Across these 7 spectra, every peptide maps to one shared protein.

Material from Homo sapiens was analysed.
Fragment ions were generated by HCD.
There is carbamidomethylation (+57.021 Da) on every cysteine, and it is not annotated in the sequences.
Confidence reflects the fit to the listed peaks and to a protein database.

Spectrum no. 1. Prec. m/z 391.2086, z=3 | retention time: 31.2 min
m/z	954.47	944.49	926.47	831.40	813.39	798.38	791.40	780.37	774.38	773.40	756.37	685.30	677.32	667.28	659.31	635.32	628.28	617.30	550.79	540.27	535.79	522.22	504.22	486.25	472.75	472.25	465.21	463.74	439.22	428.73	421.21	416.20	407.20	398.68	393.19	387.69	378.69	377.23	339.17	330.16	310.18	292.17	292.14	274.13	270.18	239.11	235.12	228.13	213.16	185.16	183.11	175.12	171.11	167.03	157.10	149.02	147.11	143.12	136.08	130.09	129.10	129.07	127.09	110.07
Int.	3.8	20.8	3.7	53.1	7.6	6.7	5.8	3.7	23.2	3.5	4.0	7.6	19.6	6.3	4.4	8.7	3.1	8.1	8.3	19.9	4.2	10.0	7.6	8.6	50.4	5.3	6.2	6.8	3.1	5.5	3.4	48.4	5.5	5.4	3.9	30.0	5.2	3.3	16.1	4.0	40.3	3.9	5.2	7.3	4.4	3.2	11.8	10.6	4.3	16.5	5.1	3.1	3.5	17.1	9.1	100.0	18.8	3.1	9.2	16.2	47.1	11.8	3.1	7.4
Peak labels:
110.07,Imm-H
129.07,b2
129.10,y1-18
130.09,y1-17
136.08,Imm-Y
143.12,internal-LG-28
147.11,y1
157.10,internal-GV
171.11,internal-LG
185.16,internal-VL-28
213.16,internal-VL
228.13,b3
235.12,internal-PH
239.11,internal-HT
270.18,internal-GVL
292.14,internal-GPH
292.17,y2-18
310.18,y2
330.16,y5-18^2
339.17,y5^2
378.69,y6-18^2
387.69,y6^2
393.19,internal-GPHT
407.20,y7-18^2
416.20,y7^2
421.21,y3-18
439.22,y3
463.74,y8-18^2
465.21,internal-PHTE
472.75,y8^2
540.27,y4
550.79,y10^2
659.31,y5-18
677.32,y5
756.37,y6-18
774.38,y6
813.39,y7-18
831.40,y7
926.47,y8-18
944.49,y8
Sequence: AGVLGPHTEYK
ID confidence: secure, 99%

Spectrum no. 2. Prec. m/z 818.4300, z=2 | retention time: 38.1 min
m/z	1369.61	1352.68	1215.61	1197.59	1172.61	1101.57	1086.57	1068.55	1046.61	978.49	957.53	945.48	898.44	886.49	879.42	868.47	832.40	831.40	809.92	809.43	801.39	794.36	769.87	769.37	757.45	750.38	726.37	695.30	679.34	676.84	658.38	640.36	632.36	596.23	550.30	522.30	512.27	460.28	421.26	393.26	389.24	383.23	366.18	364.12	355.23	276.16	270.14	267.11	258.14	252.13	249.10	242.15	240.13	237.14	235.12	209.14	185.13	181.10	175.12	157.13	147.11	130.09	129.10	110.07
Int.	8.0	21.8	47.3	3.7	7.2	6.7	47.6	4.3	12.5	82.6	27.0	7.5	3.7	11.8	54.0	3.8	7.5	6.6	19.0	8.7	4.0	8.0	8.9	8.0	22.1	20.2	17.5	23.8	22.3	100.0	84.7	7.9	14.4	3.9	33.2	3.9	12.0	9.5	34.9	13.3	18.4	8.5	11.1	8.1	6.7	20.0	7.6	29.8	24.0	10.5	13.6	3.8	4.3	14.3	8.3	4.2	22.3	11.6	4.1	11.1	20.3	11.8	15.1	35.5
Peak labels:
110.07,Imm-H
129.10,y1-18
130.09,y1-17
147.11,y1
157.13,a2
185.13,b2
209.14,internal-VH-28
237.14,internal-VH
249.10,internal-HE-18
252.13,internal-PTA-18
258.14,y2-18
267.11,internal-HE
270.14,internal-PTA
276.16,y2
366.18,internal-VHE
383.23,internal-PTAL
389.24,y3
393.26,a4
421.26,b4
460.28,y4
512.27,internal-PTALE
522.30,a5
550.30,b5
640.36,y6-18
658.38,y6
676.84,y12^2
679.34,b6
726.37,y13^2
750.38,b7
757.45,y7
809.43,p-18^2
809.92,p-17^2
868.47,y8-18
879.42,b8
886.49,y8
957.53,y9
978.49,b9
1068.55,y10-18
1086.57,y10
1197.59,y11-18
1215.61,y11
1352.68,y12
Sequence: ALVHEEAEVPTALEK
ID confidence: secure, 99%

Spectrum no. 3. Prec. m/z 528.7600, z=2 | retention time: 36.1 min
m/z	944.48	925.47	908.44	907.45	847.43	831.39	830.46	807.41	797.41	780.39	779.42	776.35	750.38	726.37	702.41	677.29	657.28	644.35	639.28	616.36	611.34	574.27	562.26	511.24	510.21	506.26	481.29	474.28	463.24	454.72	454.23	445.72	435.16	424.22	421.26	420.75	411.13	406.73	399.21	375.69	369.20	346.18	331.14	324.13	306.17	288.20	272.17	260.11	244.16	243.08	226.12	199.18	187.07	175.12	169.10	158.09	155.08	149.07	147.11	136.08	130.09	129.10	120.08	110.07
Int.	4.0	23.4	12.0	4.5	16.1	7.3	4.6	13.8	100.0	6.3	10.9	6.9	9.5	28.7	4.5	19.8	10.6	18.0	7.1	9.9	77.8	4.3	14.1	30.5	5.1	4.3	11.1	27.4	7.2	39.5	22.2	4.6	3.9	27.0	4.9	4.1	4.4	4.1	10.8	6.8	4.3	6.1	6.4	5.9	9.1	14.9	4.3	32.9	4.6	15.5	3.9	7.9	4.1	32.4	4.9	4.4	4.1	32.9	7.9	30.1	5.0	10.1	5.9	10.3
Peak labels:
110.07,Imm-H
158.09,y1-17
175.12,y1
187.07,internal-AD
243.08,b2-17
260.11,b2
288.20,y2
306.17,y4^2
324.13,internal-ADH
331.14,b3
399.21,y6^2
454.23,y7-18^2
454.72,y7-17^2
463.24,y7^2
474.28,y3
510.21,internal-ADHW
611.34,y4
726.37,y5
797.41,y6
907.45,y7-18
908.44,y7-17
925.47,y7
Sequence: MQADHWLR
ID confidence: probable, 90%

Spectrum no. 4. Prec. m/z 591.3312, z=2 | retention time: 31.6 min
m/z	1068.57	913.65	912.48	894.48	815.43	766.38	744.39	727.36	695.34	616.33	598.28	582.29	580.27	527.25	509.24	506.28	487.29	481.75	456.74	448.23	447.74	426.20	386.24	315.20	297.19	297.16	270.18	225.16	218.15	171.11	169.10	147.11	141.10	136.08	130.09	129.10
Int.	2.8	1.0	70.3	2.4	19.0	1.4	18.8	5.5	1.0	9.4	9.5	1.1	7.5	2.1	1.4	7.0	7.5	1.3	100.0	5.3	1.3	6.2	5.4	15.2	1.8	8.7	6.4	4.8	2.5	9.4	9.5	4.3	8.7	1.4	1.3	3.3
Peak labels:
129.10,y1-18
130.09,y1-17
141.10,internal-PA-28
147.11,y1
169.10,internal-PA
171.11,b2
218.15,y2
270.18,b3
297.16,internal-PAQ
297.19,y3-18
315.20,y3
386.24,y4
426.20,internal-PAQE
447.74,y9-18^2
448.23,y9-17^2
456.74,y9^2
487.29,y5
506.28,y10^2
527.25,internal-PAQET
598.28,internal-PAQETA
616.33,y6
727.36,y7-17
744.39,y7
815.43,y8
912.48,y9
1068.57,y11
Sequence: LGVPAQETAPAK
ID confidence: secure, 99%

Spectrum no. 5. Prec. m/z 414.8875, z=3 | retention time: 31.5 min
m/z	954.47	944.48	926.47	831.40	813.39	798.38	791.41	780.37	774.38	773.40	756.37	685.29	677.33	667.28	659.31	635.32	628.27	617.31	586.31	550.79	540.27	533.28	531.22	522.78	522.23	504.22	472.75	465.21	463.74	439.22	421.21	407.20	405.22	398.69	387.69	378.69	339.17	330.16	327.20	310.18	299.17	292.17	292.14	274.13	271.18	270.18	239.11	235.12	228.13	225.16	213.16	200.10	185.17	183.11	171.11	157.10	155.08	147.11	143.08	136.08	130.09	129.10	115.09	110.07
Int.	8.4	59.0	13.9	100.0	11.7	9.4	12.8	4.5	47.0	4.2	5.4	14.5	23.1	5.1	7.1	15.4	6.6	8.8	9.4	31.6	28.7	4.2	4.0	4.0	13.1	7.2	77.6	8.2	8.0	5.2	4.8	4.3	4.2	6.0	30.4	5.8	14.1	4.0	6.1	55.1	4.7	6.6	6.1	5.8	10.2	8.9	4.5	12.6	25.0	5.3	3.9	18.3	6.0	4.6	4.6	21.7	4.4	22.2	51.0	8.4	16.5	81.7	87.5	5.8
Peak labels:
110.07,Imm-H
115.09,a2
129.10,y1-18
130.09,y1-17
136.08,Imm-Y
143.08,b2
147.11,y1
155.08,internal-GP
157.10,internal-GV
171.11,internal-LG
185.17,internal-VL-28
200.10,b3
213.16,internal-VL
228.13,internal-AGV
235.12,internal-PH
239.11,internal-HT
270.18,internal-GVL
271.18,a4
292.14,internal-GPH
292.17,y2-18
299.17,b4
310.18,y2
327.20,internal-GVLG
330.16,y5-18^2
339.17,y5^2
378.69,y6-18^2
387.69,y6^2
405.22,internal-LGPH
407.20,y7-18^2
421.21,y3-18
439.22,y3
463.74,y8-18^2
465.21,internal-PHTE
472.75,y8^2
531.22,internal-HTEY
540.27,y4
550.79,y10^2
586.31,y11^2
628.27,internal-PHTEY
677.33,y5
756.37,y6-18
774.38,y6
813.39,y7-18
831.40,y7
926.47,y8-18
944.48,y8
Sequence: AAGVLGPHTEYK
ID confidence: secure, 99%

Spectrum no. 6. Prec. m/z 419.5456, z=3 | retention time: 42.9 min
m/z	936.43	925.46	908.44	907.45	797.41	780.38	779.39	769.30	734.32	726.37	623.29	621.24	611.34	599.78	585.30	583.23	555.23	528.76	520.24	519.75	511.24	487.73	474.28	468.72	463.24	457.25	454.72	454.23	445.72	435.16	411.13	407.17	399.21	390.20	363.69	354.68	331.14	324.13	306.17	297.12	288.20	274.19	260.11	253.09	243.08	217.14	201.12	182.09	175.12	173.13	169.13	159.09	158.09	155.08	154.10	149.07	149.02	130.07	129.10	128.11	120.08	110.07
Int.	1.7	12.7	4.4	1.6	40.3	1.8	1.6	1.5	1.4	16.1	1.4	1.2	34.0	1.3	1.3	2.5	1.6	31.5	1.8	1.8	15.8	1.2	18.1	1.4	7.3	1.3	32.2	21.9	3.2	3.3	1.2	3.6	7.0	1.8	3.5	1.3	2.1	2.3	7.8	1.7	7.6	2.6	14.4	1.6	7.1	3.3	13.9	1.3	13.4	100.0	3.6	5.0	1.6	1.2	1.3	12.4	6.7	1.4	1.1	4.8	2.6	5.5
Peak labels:
110.07,Imm-H
158.09,y1-17
159.09,Imm-W
173.13,a2
175.12,y1
201.12,b2
253.09,internal-DH
260.11,internal-MQ
288.20,y2
306.17,y4^2
324.13,internal-ADH
331.14,internal-MQA
354.68,y5-18^2
363.69,y5^2
390.20,y6-18^2
399.21,y6^2
454.23,y7-18^2
454.72,y7-17^2
457.25,y3-17
463.24,y7^2
474.28,y3
519.75,y8-18^2
520.24,y8-17^2
528.76,y8^2
585.30,y9^2
611.34,y4
726.37,y5
779.39,y6-18
780.38,y6-17
797.41,y6
907.45,y7-18
908.44,y7-17
925.46,y7
Sequence: SLMQADHWLR
ID confidence: secure, 99%

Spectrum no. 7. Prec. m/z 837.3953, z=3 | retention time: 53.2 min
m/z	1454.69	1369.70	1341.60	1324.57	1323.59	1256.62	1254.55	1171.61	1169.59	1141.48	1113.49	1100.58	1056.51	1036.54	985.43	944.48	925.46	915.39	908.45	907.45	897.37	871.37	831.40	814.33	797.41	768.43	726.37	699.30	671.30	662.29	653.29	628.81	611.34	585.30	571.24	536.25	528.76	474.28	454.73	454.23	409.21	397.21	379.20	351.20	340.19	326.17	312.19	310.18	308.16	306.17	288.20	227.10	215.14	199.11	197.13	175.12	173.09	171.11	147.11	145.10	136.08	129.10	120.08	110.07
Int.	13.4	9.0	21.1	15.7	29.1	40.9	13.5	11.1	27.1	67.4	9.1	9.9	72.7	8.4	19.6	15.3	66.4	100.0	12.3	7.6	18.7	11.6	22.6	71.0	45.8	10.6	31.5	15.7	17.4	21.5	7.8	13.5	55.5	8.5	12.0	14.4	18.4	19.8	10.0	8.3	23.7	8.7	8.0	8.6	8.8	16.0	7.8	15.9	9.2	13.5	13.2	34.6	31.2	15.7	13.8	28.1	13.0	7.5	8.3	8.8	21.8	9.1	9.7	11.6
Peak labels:
110.07,Imm-H
136.08,Imm-Y
171.11,internal-TP-28
175.12,y1
199.11,internal-TP
227.10,internal-PE
288.20,y2
306.17,y4^2
340.19,internal-PEL
454.23,y7-18^2
454.73,y7-17^2
474.28,y3
528.76,y8^2
536.25,b4
571.24,b9^2
585.30,y9^2
611.34,y4
628.81,y10^2
662.29,b11-18^2
671.30,b11^2
699.30,b5
726.37,y5
797.41,y6
814.33,b6
831.40,p-18^3
897.37,b7-18
907.45,y7-18
915.39,b7
925.46,y7
1056.51,y8
1113.49,a9
1141.48,b9
1169.59,y9
1254.55,b10
1256.62,y10
1323.59,b11-18
1324.57,b11-17
1341.60,b11
1369.70,y11
1454.69,b12
Sequence: RDTYYDTPELSLMQADHWLR
ID confidence: secure, 99%

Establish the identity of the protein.
Thiamine-triphosphatase (THTPA, Q9BU02).

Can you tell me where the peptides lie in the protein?
RDTYYDTPELSLMQADHWLR (36-55), SLMQADHWLR (46-55), MQADHWLR (48-55), AAGVLGPHTEYK (69-80), AGVLGPHTEYK (70-80), ALVHEEAEVPTALEK (160-174), LGVPAQETAPAK (182-193).

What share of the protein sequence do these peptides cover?
covered=59; length=230 residues; coverage=26%